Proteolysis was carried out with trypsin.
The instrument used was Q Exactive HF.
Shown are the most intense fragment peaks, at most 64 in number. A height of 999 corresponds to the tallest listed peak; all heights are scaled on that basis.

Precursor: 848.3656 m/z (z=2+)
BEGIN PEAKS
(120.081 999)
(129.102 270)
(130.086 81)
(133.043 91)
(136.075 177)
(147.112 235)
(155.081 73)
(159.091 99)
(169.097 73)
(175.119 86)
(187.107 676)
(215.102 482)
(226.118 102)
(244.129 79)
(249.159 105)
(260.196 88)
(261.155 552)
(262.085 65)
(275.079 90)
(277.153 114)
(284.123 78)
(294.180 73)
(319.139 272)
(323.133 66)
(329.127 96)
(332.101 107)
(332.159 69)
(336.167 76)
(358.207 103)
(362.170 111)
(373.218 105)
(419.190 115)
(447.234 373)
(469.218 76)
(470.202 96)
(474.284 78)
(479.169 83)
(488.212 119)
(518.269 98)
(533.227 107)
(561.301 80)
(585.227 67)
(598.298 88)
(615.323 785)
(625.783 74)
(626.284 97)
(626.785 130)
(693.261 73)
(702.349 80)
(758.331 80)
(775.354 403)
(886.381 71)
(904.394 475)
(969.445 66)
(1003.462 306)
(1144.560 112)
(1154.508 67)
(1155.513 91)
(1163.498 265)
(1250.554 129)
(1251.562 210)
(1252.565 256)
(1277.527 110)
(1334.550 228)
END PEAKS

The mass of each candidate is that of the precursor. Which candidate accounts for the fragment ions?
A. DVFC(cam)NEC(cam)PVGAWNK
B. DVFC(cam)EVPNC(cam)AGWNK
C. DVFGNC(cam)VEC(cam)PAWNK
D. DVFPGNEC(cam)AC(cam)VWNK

Option: C; peptide: DVFGNC(cam)VEC(cam)PAWNK. b and y ions that find a matching peak: 7 for A, 6 for B, 15 for C and 6 for D.

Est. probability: 99%
Fragment matches:
  147.112 y1
  261.155 y2
  447.234 y3
  518.269 y4
  615.323 y5
  775.354 y6
  904.394 y7
  1003.462 y8
  1163.498 y9
  1277.527 y10
  1334.550 y11
  215.102 b2
  362.170 b3
  419.190 b4
  693.261 b6
  129.102 y1-H2O
  130.086 y1-NH3
  244.129 y2-NH3
  598.298 y5-NH3
  758.331 y6-NH3
  886.381 y7-H2O
  187.107 a2
  169.097 internal-PA
  275.079 internal-NC(cam)
  319.139 internal-FGN
  329.127 internal-C(cam)PA
  332.101 internal-GNC(cam)
  469.218 internal-PAWN
  479.169 internal-FGNC(cam)
  120.081 Imm-F
  133.043 Imm-C(cam)
  159.091 Imm-W